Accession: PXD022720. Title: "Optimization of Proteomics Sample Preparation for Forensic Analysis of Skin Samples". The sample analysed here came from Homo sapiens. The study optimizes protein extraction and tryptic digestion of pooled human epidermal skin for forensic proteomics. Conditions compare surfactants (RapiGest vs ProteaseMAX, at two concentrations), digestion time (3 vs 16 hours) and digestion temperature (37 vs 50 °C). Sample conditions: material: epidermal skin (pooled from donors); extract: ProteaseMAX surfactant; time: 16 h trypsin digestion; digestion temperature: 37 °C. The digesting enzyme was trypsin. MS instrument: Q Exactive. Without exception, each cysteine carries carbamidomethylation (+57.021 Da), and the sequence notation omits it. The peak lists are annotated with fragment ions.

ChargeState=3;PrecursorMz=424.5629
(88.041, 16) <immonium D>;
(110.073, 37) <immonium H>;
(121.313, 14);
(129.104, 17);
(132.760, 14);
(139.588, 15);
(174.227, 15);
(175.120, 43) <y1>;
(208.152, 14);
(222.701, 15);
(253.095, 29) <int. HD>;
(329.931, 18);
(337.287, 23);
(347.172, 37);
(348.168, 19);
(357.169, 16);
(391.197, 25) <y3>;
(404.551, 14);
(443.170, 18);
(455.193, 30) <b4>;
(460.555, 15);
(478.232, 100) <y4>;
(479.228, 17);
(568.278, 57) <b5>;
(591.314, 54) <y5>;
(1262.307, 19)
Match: TTHDLILSSER
Assignment confidence: 0.99
Modified residues: none; Molecular formula: C53H90N16O20; Explained intensity: 57%; Bond coverage: 6 of 10; Measured neutral mass: 1270.667 Da; Peptide ends: one end was not made by the enzyme